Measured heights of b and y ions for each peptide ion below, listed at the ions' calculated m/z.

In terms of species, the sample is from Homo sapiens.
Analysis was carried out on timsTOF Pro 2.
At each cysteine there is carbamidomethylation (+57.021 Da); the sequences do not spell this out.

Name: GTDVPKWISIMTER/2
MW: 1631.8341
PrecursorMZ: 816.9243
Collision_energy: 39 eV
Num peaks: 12
373.172 100 b4+
470.225 11 b5+
536.250 23 y4+
598.320 13 b6+
649.334 12 y5+
736.366 75 y6+
784.399 11 b7+
849.450 28 y7+
897.483 25 b8+
1035.529 61 y8+
1260.677 53 y10+
1458.730 24 b13+

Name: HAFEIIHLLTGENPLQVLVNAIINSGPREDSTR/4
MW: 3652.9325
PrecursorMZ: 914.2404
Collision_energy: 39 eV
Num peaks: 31
424.724 82 b7++
481.266 18 b8++
502.741 70 y9++
537.808 23 b9++
588.332 91 b10++
616.843 98 b11++
672.847 18 y12++
681.364 48 b12++
708.365 100 y13++
711.382 73 b6+
738.386 50 b13++
765.387 38 y14++
786.912 39 b14++
843.454 91 b15++
848.441 18 b7+
907.483 48 b16++
920.997 82 y17++
961.525 18 b8+
985.027 68 y18++
1013.560 89 b18++
1074.609 88 b9+
1090.095 54 y20++
1118.518 20 y10+
1147.117 54 y21++
1240.149 48 y23++
1290.672 25 y24++
1361.721 18 b12+
1403.756 89 y26++
1415.724 68 y13+
1472.286 38 y27++
1475.764 18 b13+

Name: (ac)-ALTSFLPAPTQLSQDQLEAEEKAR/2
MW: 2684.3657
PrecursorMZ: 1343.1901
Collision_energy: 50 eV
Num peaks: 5
562.287 45 b5+
632.336 73 y5+
675.371 100 b6+
703.373 50 y6+
1188.585 16 y10+

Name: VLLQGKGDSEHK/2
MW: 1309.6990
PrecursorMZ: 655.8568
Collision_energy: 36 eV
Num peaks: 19
213.160 100 b2+
284.172 64 y2+
326.244 39 b3+
413.214 21 y3+
454.302 38 b4+
500.246 33 y4+
511.324 39 b5+
615.273 41 y5+
639.419 42 b6+
672.295 38 y6+
696.440 33 b7+
800.390 15 y7+
811.467 44 b8+
857.411 15 y8+
985.470 83 y9+
1027.542 44 b10+
1098.554 17 y10+
1164.601 36 b11+
1211.638 50 y11+

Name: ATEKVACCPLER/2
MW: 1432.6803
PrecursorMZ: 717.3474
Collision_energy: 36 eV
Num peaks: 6
302.135 75 b3+
514.298 84 y4+
529.298 58 b5+
834.360 32 y6+
905.397 81 y7+
1004.465 100 y8+

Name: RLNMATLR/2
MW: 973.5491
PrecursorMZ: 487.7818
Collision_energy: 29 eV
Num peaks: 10
384.235 38 b3+
389.251 100 y3+
460.288 78 y4+
515.276 83 b4+
586.313 71 b5+
591.328 67 y5+
687.361 94 b6+
705.371 98 y6+
800.445 32 b7+
818.455 43 y7+

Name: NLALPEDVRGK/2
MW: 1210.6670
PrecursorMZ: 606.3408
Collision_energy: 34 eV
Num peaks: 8
147.113 59 y1+
228.134 60 b2+
299.171 40 b3+
459.304 33 y4+
703.373 32 y6+
800.426 100 y7+
913.510 13 y8+
984.547 18 y9+

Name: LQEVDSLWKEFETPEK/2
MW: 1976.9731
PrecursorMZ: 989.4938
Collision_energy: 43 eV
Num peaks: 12
371.193 40 b3+
373.208 78 y3+
474.256 96 y4+
585.288 82 b5+
603.298 100 y5+
672.320 38 b6+
750.367 40 y6+
785.404 84 b7+
879.409 18 y7+
1007.504 42 y8+
1193.584 49 y9+
1228.621 47 b10+

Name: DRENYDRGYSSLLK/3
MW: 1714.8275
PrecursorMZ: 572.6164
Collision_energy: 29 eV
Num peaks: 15
260.197 8 y2+
401.178 27 b3+
462.269 35 y8++
475.210 22 b7++
515.221 8 b4+
547.345 19 y5+
628.768 20 b10++
658.336 36 y11++
672.284 64 b11++
678.284 36 b5+
722.857 32 y12++
728.826 100 b12++
785.368 34 b13++
793.311 16 b6+
1201.621 34 y10+

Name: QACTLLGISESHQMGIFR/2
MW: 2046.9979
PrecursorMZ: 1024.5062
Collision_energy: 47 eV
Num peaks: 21
322.187 63 y2+
360.134 96 b3+
435.271 15 y3+
461.181 44 b4+
492.293 59 y4+
574.265 67 b5+
623.333 33 y5+
687.349 36 b6+
744.371 18 b7+
751.392 15 y6+
857.455 15 b8+
888.451 100 y7+
975.483 15 y8+
1104.526 32 y9+
1191.557 79 y10+
1304.642 15 y11+
1361.663 62 y12+
1425.679 14 b13+
1474.747 18 y13+
1556.720 14 b14+
1587.831 41 y14+

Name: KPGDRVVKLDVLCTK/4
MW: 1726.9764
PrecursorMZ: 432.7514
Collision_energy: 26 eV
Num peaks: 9
376.724 43 b7++
408.191 100 y3+
440.772 30 b8++
521.275 29 y4+
554.827 31 b10++
620.344 13 y5+
735.371 6 y6+
752.441 31 b7+
848.455 20 y7+

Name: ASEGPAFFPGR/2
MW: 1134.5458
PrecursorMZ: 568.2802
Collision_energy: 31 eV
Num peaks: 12
288.119 12 b3+
329.193 49 y3+
345.140 64 b4+
442.193 17 b5+
476.262 100 y4+
623.330 83 y5+
660.299 19 b7+
694.367 92 y6+
791.420 82 y7+
848.441 75 y8+
977.484 25 y9+
1064.516 8 y10+

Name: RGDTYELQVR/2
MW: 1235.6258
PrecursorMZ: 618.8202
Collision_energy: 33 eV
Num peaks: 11
329.157 100 b3+
430.204 38 b4+
515.330 36 y4+
593.268 88 b5+
644.373 90 y5+
722.310 36 b6+
807.436 19 y6+
835.394 24 b7+
908.484 53 y7+
1062.521 41 b9+
1080.532 69 y9+